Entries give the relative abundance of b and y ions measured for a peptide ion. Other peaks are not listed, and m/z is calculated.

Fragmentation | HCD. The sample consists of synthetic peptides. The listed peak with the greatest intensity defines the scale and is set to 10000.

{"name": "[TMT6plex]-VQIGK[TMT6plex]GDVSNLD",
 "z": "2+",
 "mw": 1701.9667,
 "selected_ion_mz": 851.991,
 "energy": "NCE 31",
 "peaks": [[247.129, 200, "y2"], [329.239, 2800, "b1"], [457.297, 1899, "b2"], [521.345, 400, "b6++"], [547.272, 100, "y5"], [570.381, 1200, "b3"], [578.858, 10000, "b7++"], [627.403, 300, "b4"], [628.392, 2300, "b8++"], [671.908, 1801, "b9++"], [687.875, 100, "y11++"], [728.930, 7100, "b10++"], [785.472, 5498, "b11++"], [984.661, 200, "b5"], [1076.578, 200, "y8"], [1133.600, 1100, "y9"], [1156.709, 300, "b7"], [1246.684, 500, "y10"], [1255.777, 100, "b8"], [1374.743, 700, "y11"]]}

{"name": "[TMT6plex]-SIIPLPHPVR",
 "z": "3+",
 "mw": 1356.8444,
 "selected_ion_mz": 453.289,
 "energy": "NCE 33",
 "peaks": [[175.119, 800, "y1"], [254.653, 700, "y4++"], [274.187, 100, "y2"], [303.180, 2500, "y5++"], [317.202, 300, "b1"], [371.240, 4900, "y3"], [408.248, 200, "y7++"], [430.286, 3601, "b2"], [494.313, 100, "b7++"], [508.299, 1400, "y4"], [543.370, 10000, "b3"], [605.352, 6802, "y5"], [640.423, 300, "b4"], [718.436, 400, "y6"], [753.507, 2100, "b5"], [815.489, 700, "y7"]]}

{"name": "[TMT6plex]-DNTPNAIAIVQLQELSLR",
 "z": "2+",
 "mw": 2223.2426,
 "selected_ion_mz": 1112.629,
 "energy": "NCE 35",
 "peaks": [[175.119, 1899, "y1"], [288.203, 400, "y2"], [345.197, 3701, "b1"], [375.235, 700, "y3"], [459.240, 3999, "b2"], [488.319, 1801, "y4"], [560.288, 7202, "b3"], [617.362, 600, "y5"], [657.341, 100, "b4"], [745.420, 800, "y6"], [771.383, 1899, "b5"], [842.421, 3899, "b6"], [858.504, 1200, "y7"], [955.505, 3701, "b7"], [986.563, 1899, "y8"], [1026.542, 3501, "b8"], [1085.631, 2700, "y9"], [1139.626, 2500, "b9"], [1198.715, 2000, "y10"], [1238.694, 1899, "b10"], [1269.753, 5698, "y11"], [1366.753, 1000, "b11"], [1382.837, 2400, "y12"], [1453.874, 1400, "y13"], [1479.837, 400, "b12"], [1567.917, 1000, "y14"], [1607.895, 200, "b13"], [1664.969, 10000, "y15"], [1736.938, 300, "b14"], [1766.017, 1000, "y16"], [1850.022, 100, "b15"], [1880.060, 1899, "y17"]]}

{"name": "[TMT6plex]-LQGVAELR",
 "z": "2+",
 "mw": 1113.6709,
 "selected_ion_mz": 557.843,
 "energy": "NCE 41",
 "peaks": [[175.119, 7798, "y1"], [288.203, 10000, "y2"], [343.254, 3201, "b1"], [417.246, 300, "y3"], [471.313, 2100, "b2"], [488.283, 600, "y4"], [528.334, 5000, "b3"], [587.351, 300, "y5"], [627.403, 5000, "b4"], [644.373, 1500, "y6"], [698.440, 4800, "b5"], [772.431, 1899, "y7"], [827.482, 4099, "b6"]]}

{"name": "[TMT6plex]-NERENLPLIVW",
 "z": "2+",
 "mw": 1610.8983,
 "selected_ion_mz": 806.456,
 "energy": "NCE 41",
 "peaks": [[205.097, 3601, "y1"], [304.166, 700, "y2"], [344.213, 700, "b1"], [436.725, 3101, "b5++"], [473.256, 800, "b2"], [493.267, 3899, "b6++"], [541.793, 10000, "b7++"], [598.335, 8999, "b8++"], [629.357, 600, "b3"], [654.877, 1300, "b9++"], [758.399, 400, "b4"], [872.442, 2300, "b5"], [985.526, 2100, "b6"], [1082.579, 800, "b7"], [1195.663, 3701, "b8"], [1308.747, 800, "b9"]]}

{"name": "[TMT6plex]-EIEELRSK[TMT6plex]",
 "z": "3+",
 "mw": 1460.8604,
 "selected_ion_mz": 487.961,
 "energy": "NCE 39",
 "peaks": [[310.208, 400, "y3++"], [359.213, 3101, "b1"], [366.750, 10000, "y4++"], [376.276, 2000, "y1"], [431.271, 1500, "y5++"], [463.308, 3701, "y2"], [472.297, 1500, "b2"], [495.793, 300, "y6++"], [500.287, 600, "b6++"], [543.803, 200, "b7++"], [552.335, 1400, "y7++"], [601.339, 3401, "b3"], [730.382, 3799, "b4"], [843.466, 400, "b5"]]}

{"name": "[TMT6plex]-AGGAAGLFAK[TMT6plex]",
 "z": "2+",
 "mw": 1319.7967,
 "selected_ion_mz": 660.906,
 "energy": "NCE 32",
 "peaks": [[301.207, 9600, "b1"], [358.229, 3301, "b2"], [376.276, 10000, "y1"], [415.250, 3701, "b3"], [447.313, 7998, "y2"], [486.287, 7002, "b4"], [557.324, 6802, "b5"], [594.381, 8799, "y3"], [614.346, 6001, "b6"], [707.465, 2300, "y4"], [727.430, 8101, "b7"], [764.487, 6899, "y5"], [835.524, 4600, "y6"], [874.498, 5298, "b8"], [906.561, 1400, "y7"], [945.536, 3899, "b9"], [963.582, 3101, "y8"], [1020.604, 6201, "y9"]]}